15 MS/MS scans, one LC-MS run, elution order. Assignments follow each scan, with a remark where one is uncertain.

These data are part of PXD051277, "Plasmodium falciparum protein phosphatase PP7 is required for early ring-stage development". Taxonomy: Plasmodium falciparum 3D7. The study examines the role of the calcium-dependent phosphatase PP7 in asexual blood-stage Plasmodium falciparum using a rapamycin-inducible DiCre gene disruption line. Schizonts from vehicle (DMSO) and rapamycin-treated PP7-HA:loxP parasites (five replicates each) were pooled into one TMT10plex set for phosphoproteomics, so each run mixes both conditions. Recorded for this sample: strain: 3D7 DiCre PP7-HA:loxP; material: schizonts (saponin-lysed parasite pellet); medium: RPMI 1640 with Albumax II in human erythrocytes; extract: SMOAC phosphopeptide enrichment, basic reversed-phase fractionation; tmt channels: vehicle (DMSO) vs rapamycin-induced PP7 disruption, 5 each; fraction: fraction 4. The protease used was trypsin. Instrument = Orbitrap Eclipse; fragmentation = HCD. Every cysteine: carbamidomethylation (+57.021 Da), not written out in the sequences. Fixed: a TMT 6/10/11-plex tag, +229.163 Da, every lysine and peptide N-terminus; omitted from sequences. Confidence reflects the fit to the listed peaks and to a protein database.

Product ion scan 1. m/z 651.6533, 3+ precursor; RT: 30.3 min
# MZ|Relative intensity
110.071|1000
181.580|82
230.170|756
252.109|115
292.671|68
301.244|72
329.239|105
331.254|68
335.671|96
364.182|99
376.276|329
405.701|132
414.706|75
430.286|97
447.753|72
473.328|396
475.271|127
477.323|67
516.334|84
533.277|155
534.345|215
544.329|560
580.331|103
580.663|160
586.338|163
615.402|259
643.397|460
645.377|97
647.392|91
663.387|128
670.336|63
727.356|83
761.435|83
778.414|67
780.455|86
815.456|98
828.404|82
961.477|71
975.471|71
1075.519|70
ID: SSEHGT[Phospho]FHNSSPK, 0.85
Residues whose order the peaks leave open: S1-E3, T6-H8
Peak annotations: 376.276 = y1 +K, 473.328 = y2 +P, 647.392 = y4 +SS, 761.435 = y5 +N, 533.277 = b3 +SSE, 670.336 = b4 +H, 335.671 = b4^2, 727.356 = b5 +G, 364.182 = b5^2, 405.701 = b6-H3PO4^2, 110.071 = imm. H, 230.170 = tag ion

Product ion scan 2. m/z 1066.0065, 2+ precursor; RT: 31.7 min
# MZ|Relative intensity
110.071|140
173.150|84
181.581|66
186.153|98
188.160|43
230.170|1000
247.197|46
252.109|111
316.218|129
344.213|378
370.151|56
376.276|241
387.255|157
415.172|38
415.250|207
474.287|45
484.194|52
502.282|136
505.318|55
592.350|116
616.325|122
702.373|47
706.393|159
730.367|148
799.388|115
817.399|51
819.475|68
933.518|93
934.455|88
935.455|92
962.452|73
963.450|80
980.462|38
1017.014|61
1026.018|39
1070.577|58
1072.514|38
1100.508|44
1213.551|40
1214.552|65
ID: NASNNS[Phospho]YHNINSEK as its M+1 isotope, 0.99
Residues whose order the peaks leave open: S6-Y7
Peak annotations: 376.276 = y1 +K, 505.318 = y2 +E, 592.350 = y3 +S, 706.393 = y4 +N, 819.475 = y5 +I, 933.518 = y6 +N, 1070.577 = y7 +H, 344.213 = b1 +N, 415.250 = b2 +A, 502.282 = b3 +S, 616.325 = b4 +N, 730.367 = b5 +N, 799.388 = b6-H3PO4, 962.452 = b7-H3PO4, 1213.551 = b9-H3PO4, 316.218 = a1, 387.255 = a2, 474.287 = a3, 702.373 = a5, 252.109 = HN internal, 415.172 = YHN internal, 110.071 = imm. H, 230.170 = tag ion, 963.450 = b7-H3PO4 isotope, 1214.552 = b9-H3PO4 isotope

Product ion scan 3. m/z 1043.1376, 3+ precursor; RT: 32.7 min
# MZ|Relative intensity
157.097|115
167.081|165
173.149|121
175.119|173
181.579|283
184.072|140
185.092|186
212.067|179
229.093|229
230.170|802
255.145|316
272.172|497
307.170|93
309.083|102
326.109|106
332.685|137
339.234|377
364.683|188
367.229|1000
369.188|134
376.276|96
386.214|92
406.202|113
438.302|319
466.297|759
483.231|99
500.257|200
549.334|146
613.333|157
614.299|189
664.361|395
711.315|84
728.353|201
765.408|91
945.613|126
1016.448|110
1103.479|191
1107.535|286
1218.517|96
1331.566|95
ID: HVM[Oxidation]DTNNN[Deamidated]VPSINNNNSSSNNNNNPR, 0.20; else HVM[Oxidation]DTN[Deamidated]NNVPSINNNNSSSNNNNNPR, 0.15; else HVM[Oxidation]DTNN[Deamidated]NVPSINNNNSSSNNNNNPR, 0.15; else HVM[Oxidation]DTNNNVPSINN[Deamidated]NNSSSNNNNNPR, 0.15
Peak annotations, assuming the first: 175.119 = y1 +R, 272.172 = y2 +P, 386.214 = y3 +N, 500.257 = y4 +N, 614.299 = y5 +N, 1016.448 = y9, 1103.479 = y10 +S, 1331.566 = y12 +NN, 367.229 = b1 +H, 466.297 = b2 +V, 613.333 = b3 +M[Oxidation], 307.170 = b3^2, 728.353 = b4 +D, 364.683 = b4^2, 255.145 = y2-NH3, 369.188 = y3-NH3, 483.231 = y4-NH3, 711.315 = y6-NH3, 549.334 = b3-CH4SO, 664.361 = b4-CH4SO, 765.408 = b5-CH4SO, 406.202 = b5-H2O^2, 339.234 = a1, 438.302 = a2, 157.097 = PS-CO internal, 167.081 = PS-H2O internal, 185.092 = PS internal, 229.093 = NN internal, 230.170 = tag ion

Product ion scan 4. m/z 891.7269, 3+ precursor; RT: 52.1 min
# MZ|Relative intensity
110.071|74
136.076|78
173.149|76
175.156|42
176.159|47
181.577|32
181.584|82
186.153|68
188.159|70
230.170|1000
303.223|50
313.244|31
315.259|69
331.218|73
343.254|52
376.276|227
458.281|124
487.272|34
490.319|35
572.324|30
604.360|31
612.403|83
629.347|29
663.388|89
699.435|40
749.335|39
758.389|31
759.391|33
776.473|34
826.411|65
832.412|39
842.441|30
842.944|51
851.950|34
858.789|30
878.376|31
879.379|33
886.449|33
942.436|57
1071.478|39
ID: IDNGES[Phospho]DEYNSTNQS[Phospho]PRK as its M+1 isotope, 0.25; else IDNGES[Phospho]DEYNS[Phospho]TNQSPRK as its M+1 isotope, 0.25; else IDNGES[Phospho]DEYNST[Phospho]NQSPRK as its M+1 isotope, 0.20; else IDNGES[Phospho]DEY[Phospho]NSTNQSPRK as its M+1 isotope, 0.15
The doubt is over which residue is modified.
Peak annotations, assuming the first: 376.276 = y1 +K, 343.254 = b1 +I, 458.281 = b2 +D, 572.324 = b3 +N, 629.347 = b4 +G, 758.389 = b5 +E, 612.403 = y3-NH3, 942.436 = b7-H3PO4, 1071.478 = b8-H3PO4, 315.259 = a1, 136.076 = imm. Y, 230.170 = tag ion, 759.391 = b5 isotope

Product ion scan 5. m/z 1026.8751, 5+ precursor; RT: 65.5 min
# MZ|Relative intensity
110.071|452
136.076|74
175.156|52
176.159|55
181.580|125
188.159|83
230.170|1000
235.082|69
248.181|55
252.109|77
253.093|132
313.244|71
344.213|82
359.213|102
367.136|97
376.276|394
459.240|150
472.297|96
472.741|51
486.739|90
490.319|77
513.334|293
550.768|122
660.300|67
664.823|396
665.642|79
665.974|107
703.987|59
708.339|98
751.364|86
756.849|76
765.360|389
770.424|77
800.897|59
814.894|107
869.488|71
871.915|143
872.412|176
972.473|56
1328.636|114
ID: NDRNNEQLDSNVNHDNVDENNT[Phospho]N[Deamidated]SFYNKISNEQSNHK as its M+1 isotope, 0.10; else NDRNNEQLDSNVNHDNVDENNT[Phospho]NSFYN[Deamidated]KISNEQSNHK as its M+1 isotope, 0.10; else NDRNNEQLDSNVNHDNVDENN[Deamidated]T[Phospho]NSFYNKISNEQSNHK as its M+1 isotope, 0.10; else NDRNNEQLDSNVNHDNVDEN[Deamidated]NT[Phospho]NSFYNKISNEQSNHK as its M+1 isotope, 0.10
Peak annotations, assuming the first: 376.276 = y1 +K, 513.334 = y2 +H, 344.213 = b1 +N, 459.240 = b2 +D, 972.473 = b6, 486.739 = b6^2, 550.768 = b7^2 +Q, 1328.636 = b9 +LD, 664.823 = b9^2, 708.339 = b10^2 +S, 765.360 = b11^2 +N, 814.894 = b12^2 +V, 871.915 = b13^2 +N, 665.642 = b15^3 +HD, 756.849 = b11-NH3^2, 252.109 = NH internal, 253.093 = HD internal, 367.136 = NHD internal, 110.071 = imm. H, 136.076 = imm. Y, 230.170 = tag ion, 665.974 = b15^3 isotope, 872.412 = b13^2 isotope

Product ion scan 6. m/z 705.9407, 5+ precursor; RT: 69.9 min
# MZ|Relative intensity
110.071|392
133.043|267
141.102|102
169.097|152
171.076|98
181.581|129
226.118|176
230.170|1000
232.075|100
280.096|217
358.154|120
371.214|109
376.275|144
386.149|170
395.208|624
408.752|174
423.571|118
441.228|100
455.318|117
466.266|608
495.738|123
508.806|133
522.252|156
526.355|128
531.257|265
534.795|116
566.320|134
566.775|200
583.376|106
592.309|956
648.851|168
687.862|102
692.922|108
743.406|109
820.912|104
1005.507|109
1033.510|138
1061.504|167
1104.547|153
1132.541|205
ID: KNDDHDIIDEDTS[Phospho]NNEDLERQNK as its M+1 isotope, 0.50; else KNDDHDIIDEDT[Phospho]SNNEDLERQNK as its M+1 isotope, 0.40
The doubt is over which residue is modified.
Peak annotations, assuming the first: 376.275 = y1 +K, 508.806 = y6^2, 566.320 = y7^2 +D, 687.862 = y9^2 +NE, 408.752 = b3^2 +KND, 466.266 = b4^2 +D, 534.795 = b5^2 +H, 592.309 = b6^2 +D, 395.208 = b6^3, 648.851 = b7^2 +I, 110.071 = imm. H, 230.170 = tag ion

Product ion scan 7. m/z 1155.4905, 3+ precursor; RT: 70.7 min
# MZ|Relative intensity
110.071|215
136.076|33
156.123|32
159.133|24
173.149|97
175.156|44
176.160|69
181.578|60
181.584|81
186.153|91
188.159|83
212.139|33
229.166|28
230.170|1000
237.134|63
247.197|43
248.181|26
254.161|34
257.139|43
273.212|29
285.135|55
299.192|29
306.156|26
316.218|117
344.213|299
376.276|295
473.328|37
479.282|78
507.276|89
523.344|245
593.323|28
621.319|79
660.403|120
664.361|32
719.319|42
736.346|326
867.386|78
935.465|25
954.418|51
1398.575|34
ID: NYNDMSTNNDGT[Phospho]PRSAAS[Phospho]EECVHFK as its M+2 isotope, 0.30; else NYNDMSTNNDGT[Phospho]PRS[Phospho]AASEECVHFK as its M+2 isotope, 0.30; else NYNDMSTNNDGTPRS[Phospho]AAS[Phospho]EECVHFK as its M+2 isotope, 0.20
The doubt is over which residue is modified.
Peak annotations, assuming the first: 376.276 = y1 +K, 523.344 = y2 +F, 660.403 = y3 +H, 344.213 = b1 +N, 507.276 = b2 +Y, 621.319 = b3 +N, 736.346 = b4 +D, 867.386 = b5 +M, 954.418 = b6 +S, 1398.575 = b10, 719.319 = b4-NH3, 316.218 = a1, 479.282 = a2, 593.323 = a3, 237.134 = VH internal, 254.161 = PR internal, 257.139 = HF-CO internal, 285.135 = HF internal, 110.071 = imm. H, 136.076 = imm. Y, 230.170 = tag ion

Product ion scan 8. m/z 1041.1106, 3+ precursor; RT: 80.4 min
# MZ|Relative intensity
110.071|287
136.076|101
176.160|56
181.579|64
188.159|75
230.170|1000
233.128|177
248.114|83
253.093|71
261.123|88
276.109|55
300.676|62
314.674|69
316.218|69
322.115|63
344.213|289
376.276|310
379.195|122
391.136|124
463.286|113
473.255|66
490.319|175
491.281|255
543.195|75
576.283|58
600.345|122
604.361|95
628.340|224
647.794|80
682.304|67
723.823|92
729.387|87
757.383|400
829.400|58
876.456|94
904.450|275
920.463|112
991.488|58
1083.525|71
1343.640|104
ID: NFHEFSSHDS[Phospho]T[Phospho]VPYYSNN[Deamidated]NNK as its M+1 isotope, 0.55; else NFHEFSSHDS[Phospho]T[Phospho]VPYYSN[Deamidated]NNNK as its M+1 isotope, 0.25
Peak annotations, assuming the first: 376.276 = y1 +K, 490.319 = y2 +N, 604.361 = y3 +N, 920.463 = y6 +SNN[Deamidated], 1083.525 = y7 +Y, 1343.640 = y9 +PY, 344.213 = b1 +N, 491.281 = b2 +F, 628.340 = b3 +H, 314.674 = b3^2, 757.383 = b4 +E, 379.195 = b4^2, 904.450 = b5 +F, 991.488 = b6 +S, 316.218 = a1, 463.286 = a2, 600.345 = a3, 729.387 = a4, 876.456 = a5, 233.128 = PY-CO internal, 253.093 = HD internal, 261.123 = PY internal, 110.071 = imm. H, 136.076 = imm. Y, 230.170 = tag ion

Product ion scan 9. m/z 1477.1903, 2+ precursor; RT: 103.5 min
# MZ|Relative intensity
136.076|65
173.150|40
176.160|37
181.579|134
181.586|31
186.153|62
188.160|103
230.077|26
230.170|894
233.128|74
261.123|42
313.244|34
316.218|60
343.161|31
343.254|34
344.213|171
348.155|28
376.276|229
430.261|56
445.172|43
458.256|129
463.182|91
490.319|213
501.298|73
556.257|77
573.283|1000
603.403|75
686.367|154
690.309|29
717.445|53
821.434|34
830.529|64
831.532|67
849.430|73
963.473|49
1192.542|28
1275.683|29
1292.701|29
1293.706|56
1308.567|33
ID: NNDIYNNDDS[Phospho]SVPYSDLNINK as its M+1 isotope, 0.50; else NNDIYNNDDSS[Phospho]VPYSDLNINK as its M+1 isotope, 0.45
The doubt is over which residue is modified.
Peak annotations, assuming the first: 376.276 = y1 +K, 490.319 = y2 +N, 603.403 = y3 +I, 717.445 = y4 +N, 830.529 = y5 +L, 1292.701 = y9, 344.213 = b1 +N, 458.256 = b2 +N, 573.283 = b3 +D, 686.367 = b4 +I, 849.430 = b5 +Y, 963.473 = b6 +N, 1192.542 = b8 +ND, 1275.683 = y9-NH3, 556.257 = b3-NH3, 316.218 = a1, 430.261 = a2, 821.434 = a5, 230.077 = ND internal, 233.128 = PY-CO internal, 261.123 = PY internal, 343.161 = NDI internal, 348.155 = PYS internal, 463.182 = PYSD internal, 690.309 = PYSDLN internal, 136.076 = imm. Y, 230.170 = tag ion, 831.532 = y5 isotope, 1293.706 = y9 isotope

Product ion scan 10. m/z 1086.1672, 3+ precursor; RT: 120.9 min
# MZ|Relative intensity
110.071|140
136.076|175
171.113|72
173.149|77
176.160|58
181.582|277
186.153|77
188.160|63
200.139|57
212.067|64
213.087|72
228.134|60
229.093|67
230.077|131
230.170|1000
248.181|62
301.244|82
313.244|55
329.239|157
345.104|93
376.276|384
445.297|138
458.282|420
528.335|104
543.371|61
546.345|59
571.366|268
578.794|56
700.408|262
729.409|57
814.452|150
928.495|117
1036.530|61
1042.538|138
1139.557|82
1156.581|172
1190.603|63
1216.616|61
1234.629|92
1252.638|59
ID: VEIENNNNINDDVLPTSGYS[Phospho]NTS[Phospho]K as its M+1 isotope, 0.30; else VEIENNNNINDDVLPTSGY[Phospho]SNTS[Phospho]K as its M+1 isotope, 0.25; else VEIENNNNINDDVLPTS[Phospho]GYSNTS[Phospho]K as its M+1 isotope, 0.20; else VEIENNNNINDDVLPT[Phospho]SGYSNTS[Phospho]K as its M+1 isotope, 0.15
The doubt is over which residue is modified.
Peak annotations, assuming the first: 376.276 = y1 +K, 329.239 = b1 +V, 458.282 = b2 +E, 571.366 = b3 +I, 700.408 = b4 +E, 814.452 = b5 +N, 928.495 = b6 +N, 1042.538 = b7 +N, 1156.581 = b8 +N, 445.297 = y2-H3PO4, 546.345 = y3-H3PO4, 1139.557 = b8-NH3, 1252.638 = b9-NH3, 301.244 = a1, 543.371 = a3, 200.139 = NI-CO internal, 228.134 = NI internal, 229.093 = NN internal, 230.077 = ND internal, 345.104 = NDD internal, 136.076 = imm. Y, 230.170 = tag ion

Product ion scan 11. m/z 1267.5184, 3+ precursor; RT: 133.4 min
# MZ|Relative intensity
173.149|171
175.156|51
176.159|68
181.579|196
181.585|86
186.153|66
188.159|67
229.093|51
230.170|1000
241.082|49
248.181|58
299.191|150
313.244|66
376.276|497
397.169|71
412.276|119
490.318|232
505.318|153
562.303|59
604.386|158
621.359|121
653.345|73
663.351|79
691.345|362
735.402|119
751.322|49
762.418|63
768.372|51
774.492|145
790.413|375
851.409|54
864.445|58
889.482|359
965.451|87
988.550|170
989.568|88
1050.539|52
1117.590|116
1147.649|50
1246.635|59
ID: S[Phospho]IGS[Phospho]DDT[Phospho]NILSAQNSNNNFSCNNENMNK, 0.20; else S[Phospho]IGS[Phospho]DDTNILSAQNSNNNFS[Phospho]CNNENMNK, 0.20; else S[Phospho]IGS[Phospho]DDTNILS[Phospho]AQNSNNNFSCNNENMNK, 0.10; else S[Phospho]IGSDDT[Phospho]NILSAQNSNNNFS[Phospho]CNNENMNK, 0.10
The doubt is over which residue is modified.
Peak annotations, assuming the first: 376.276 = y1 +K, 490.318 = y2 +N, 621.359 = y3 +M, 735.402 = y4 +N, 864.445 = y5 +E, 397.169 = b1 +S[Phospho], 412.276 = b2-H3PO4, 751.322 = b5-H3PO4, 230.170 = tag ion

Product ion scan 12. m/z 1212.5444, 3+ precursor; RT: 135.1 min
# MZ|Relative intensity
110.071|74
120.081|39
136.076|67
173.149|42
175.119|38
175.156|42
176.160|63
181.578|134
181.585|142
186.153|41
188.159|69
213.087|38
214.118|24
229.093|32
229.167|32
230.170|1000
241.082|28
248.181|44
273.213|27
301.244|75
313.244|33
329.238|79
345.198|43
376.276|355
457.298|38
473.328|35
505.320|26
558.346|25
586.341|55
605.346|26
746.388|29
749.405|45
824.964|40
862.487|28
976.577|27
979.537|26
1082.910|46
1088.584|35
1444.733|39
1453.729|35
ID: VQEYILY[Phospho]RRNTS[Phospho]S[Phospho]VMS[Phospho]NVINNNDK, 0.25; else VQEYILYRRNT[Phospho]S[Phospho]S[Phospho]VMS[Phospho]NVINNNDK, 0.20; else VQEYILY[Phospho]RRNT[Phospho]S[Phospho]S[Phospho]VMSNVINNNDK, 0.15; else VQEYILY[Phospho]RRNT[Phospho]S[Phospho]SVMS[Phospho]NVINNNDK, 0.15
The doubt is over which residue is modified.
Peak annotations, assuming the first: 376.276 = y1 +K, 605.346 = y3 +ND, 329.238 = b1 +V, 457.298 = b2 +Q, 586.341 = b3 +E, 749.405 = b4 +Y, 862.487 = b5 +I, 301.244 = a1, 558.346 = a3, 136.076 = imm. Y, 230.170 = tag ion

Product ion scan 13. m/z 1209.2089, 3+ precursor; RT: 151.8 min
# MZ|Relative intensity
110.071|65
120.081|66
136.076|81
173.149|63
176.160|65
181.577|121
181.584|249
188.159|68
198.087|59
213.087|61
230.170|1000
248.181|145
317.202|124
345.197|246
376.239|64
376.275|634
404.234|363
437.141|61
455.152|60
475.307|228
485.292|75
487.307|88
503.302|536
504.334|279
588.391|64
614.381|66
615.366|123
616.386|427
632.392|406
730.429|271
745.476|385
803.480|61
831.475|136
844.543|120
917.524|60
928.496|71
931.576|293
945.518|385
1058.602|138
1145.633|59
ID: SSVINTNISNNS[Phospho]FDES[Phospho]S[Phospho]SNDISVIQQK, 0.20; else SSVINTNISNNS[Phospho]FDES[Phospho]SS[Phospho]NDISVIQQK, 0.20; else SSVINTNISNNS[Phospho]FDESS[Phospho]S[Phospho]NDISVIQQK, 0.20; else SSVINTNISNNSFDES[Phospho]S[Phospho]S[Phospho]NDISVIQQK, 0.15
The doubt is over which residue is modified.
Peak annotations, assuming the first: 376.275 = y1 +K, 504.334 = y2 +Q, 632.392 = y3 +Q, 745.476 = y4 +I, 844.543 = y5 +V, 931.576 = y6 +S, 317.202 = b1 +S, 404.234 = b2 +S, 503.302 = b3 +V, 616.386 = b4 +I, 730.429 = b5 +N, 831.475 = b6 +T, 945.518 = b7 +N, 1058.602 = b8 +I, 1145.633 = b9 +S, 487.307 = y2-NH3, 614.381 = y3-H2O, 615.366 = y3-NH3, 485.292 = b3-H2O, 928.496 = b7-NH3, 376.239 = a2, 475.307 = a3, 588.391 = a4, 803.480 = a6, 917.524 = a7, 120.081 = imm. F, 230.170 = tag ion

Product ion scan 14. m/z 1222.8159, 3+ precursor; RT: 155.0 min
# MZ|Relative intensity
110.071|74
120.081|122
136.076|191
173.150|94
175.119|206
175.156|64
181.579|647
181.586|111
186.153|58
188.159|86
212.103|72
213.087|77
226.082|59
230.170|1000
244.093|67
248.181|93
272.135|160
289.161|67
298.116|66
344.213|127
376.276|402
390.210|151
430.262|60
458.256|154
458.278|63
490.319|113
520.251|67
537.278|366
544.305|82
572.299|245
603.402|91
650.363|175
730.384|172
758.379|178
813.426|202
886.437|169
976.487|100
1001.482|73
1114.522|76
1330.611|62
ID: NNNWQNNS[Phospho]FQNNSS[Phospho]ES[Phospho]NNQYYIFTNR, 0.30; else NNNWQNNS[Phospho]FQNNS[Phospho]SES[Phospho]NNQYYIFTNR, 0.30; else NNNWQNNS[Phospho]FQNNS[Phospho]S[Phospho]ESNNQYYIFTNR, 0.20; else NNNWQNNSFQNNS[Phospho]S[Phospho]ES[Phospho]NNQYYIFTNR, 0.10
The doubt is over which residue is modified.
Peak annotations, assuming the first: 175.119 = y1 +R, 289.161 = y2 +N, 390.210 = y3 +T, 537.278 = y4 +F, 650.363 = y5 +I, 813.426 = y6 +Y, 976.487 = y7 +Y, 344.213 = b1 +N, 458.256 = b2 +N, 572.299 = b3 +N, 758.379 = b4 +W, 886.437 = b5 +Q, 1114.522 = b7 +NN, 272.135 = y2-NH3, 520.251 = y4-NH3, 1330.611 = b9-H3PO4, 430.262 = a2, 544.305 = a3, 730.384 = a4, 120.081 = imm. F, 136.076 = imm. Y, 230.170 = tag ion

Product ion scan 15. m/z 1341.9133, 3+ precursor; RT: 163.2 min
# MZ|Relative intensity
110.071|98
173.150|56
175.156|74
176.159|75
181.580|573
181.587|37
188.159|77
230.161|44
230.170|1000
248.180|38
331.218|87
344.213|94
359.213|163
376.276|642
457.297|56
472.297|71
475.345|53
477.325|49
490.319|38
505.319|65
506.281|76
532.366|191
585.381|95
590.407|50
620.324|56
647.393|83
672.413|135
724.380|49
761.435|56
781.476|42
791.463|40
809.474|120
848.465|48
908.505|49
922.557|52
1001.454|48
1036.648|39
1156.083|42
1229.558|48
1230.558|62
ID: ELLSHILNS[Phospho]NS[Phospho]ES[Phospho]S[Phospho]QENINM[Oxidation]EQIQNTEK, 0.60
Peak annotations: 376.276 = y1 +K, 505.319 = y2 +E, 848.465 = y5 +QNT, 359.213 = b1 +E, 472.297 = b2 +L, 585.381 = b3 +L, 672.413 = b4 +S, 809.474 = b5 +H, 922.557 = b6 +I, 791.463 = b5-H2O, 331.218 = a1, 781.476 = a5, 110.071 = imm. H, 230.170 = tag ion